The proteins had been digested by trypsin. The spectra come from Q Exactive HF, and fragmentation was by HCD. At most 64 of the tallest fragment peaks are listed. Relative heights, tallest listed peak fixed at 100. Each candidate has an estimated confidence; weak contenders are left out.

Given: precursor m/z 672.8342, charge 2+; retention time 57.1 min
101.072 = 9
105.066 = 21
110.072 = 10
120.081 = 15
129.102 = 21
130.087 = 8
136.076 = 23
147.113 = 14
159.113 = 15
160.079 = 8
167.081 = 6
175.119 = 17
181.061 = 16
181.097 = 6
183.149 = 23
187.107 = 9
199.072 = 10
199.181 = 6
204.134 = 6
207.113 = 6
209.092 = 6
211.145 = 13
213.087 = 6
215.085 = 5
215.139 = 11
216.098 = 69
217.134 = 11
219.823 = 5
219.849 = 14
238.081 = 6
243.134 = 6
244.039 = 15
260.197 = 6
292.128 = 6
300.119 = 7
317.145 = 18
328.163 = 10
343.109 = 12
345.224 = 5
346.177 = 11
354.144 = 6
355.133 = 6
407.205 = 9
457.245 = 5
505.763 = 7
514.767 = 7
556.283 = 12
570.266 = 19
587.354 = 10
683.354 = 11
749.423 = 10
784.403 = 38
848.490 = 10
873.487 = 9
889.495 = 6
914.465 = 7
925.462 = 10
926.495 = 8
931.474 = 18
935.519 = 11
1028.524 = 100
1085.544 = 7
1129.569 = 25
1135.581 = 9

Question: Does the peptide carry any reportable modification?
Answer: No modification to report.

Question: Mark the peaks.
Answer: 175.12 is y1 +R; 407.21 is y3 +MT; 570.27 is y4 +Y; 683.35 is y5 +L; 784.40 is y6 +T; 931.47 is y7 +F; 1028.52 is y8 +P; 514.77 is y8++; 1129.57 is y9 +T; 216.10 is b2 +SQ; 317.15 is b3 +T; 505.76 is y8-H2O++; 556.28 is y9-H2O++; 199.07 is b2-NH3; 300.12 is b3-NH3; 215.14 is int. TL; 328.16 is int. TPF-H2O; 346.18 is int. TPF; 101.07 is Imm-Q; 120.08 is Imm-F; 136.08 is Imm-Y

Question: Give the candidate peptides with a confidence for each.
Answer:
1) SQTPFTLYMTR (confident, 99%)

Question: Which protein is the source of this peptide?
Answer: Stretchin-Mlck, isoform R (Strn-Mlck, A1ZA73), residues 56 to 66.

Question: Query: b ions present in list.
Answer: b2 and b3.

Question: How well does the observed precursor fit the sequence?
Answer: The m/z should be 672.8345 in theory, so the error is -0.4 ppm.